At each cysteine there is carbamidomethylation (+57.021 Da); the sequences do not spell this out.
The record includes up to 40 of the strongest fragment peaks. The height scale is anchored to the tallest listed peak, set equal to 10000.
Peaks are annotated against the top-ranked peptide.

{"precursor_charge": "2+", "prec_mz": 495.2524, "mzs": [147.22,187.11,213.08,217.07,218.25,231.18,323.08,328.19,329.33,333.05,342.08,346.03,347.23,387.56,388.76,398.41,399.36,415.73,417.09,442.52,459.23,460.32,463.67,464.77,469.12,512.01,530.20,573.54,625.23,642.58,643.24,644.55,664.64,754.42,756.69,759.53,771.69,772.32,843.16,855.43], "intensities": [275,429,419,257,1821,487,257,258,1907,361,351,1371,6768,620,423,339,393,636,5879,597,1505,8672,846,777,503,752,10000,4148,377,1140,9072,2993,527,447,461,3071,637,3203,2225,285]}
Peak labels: y1 +K (147.22), y2 +A (218.25), y3 +E (347.23), y4 +L (460.32), y5 +I (573.54), y6 +A (644.55), y7 +D (759.53), y8++ +A (415.73), b2 +(fo)-MA (231.18), b3 +D (346.03), b4 +A (417.09), b5 +I (530.20), b6 +L (643.24), b7 +E (772.32), b8 +A (843.16), y3-H2O (329.33), b2-H2O (213.08), b3-H2O (328.19), b4-H2O (399.36), b6-H2O (625.23), b7-H2O (754.42)
Possible identities:
* (fo)-MADAILEAK (90%)
Monoisotopic mass: 988.4899 Da
Share of listed intensity explained: 85%
Bond coverage: 8 of 8
Order taken from the database: none

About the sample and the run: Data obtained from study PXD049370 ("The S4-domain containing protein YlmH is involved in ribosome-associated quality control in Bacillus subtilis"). Taxon: Bacillus subtilis subsp. subtilis str. 168. The proteins underwent trypsin digestion. Measured on Q Exactive Plus. Fragment tolerance: 0.5 m/z.